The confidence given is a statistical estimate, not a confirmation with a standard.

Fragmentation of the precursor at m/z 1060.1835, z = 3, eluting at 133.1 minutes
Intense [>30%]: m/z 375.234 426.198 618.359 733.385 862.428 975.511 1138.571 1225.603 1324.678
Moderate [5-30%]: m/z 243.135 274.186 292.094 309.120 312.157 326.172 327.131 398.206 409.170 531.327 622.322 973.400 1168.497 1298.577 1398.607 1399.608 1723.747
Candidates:
1) NPDVPVTENDSTELETIVSYIEDSGVTVR	0.99
Formula: C135H216N34O54; Explained intensity: 93%; Cleavages seen: 15 of 28; Precursor neutral mass: 3177.529 Da
Explained peaks: 243.14 int(EL) | 274.19 y2 | 309.12 b3-H2O | 312.16 int(PDV) | 327.13 b3 | 375.23 y3 | 398.21 a4 | 409.17 b4-NH3 | 426.20 b4 | 531.33 y5 | 618.36 y6 | 622.32 b6 | 733.39 y7 | 862.43 y8 | 975.51 y9 | 1138.57 y10 | 1168.50 b11 | 1225.60 y11 | 1324.68 y12 | 1398.61 b13 | 1399.61 b13 isotope | 1723.75 b16-H2O

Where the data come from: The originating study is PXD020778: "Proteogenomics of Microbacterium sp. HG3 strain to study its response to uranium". The biological source of the sample is Microbacterium sp. Conditions of this sample: strain: HG3. The protease here was trypsin. Instrument for these spectra: Q Exactive HF.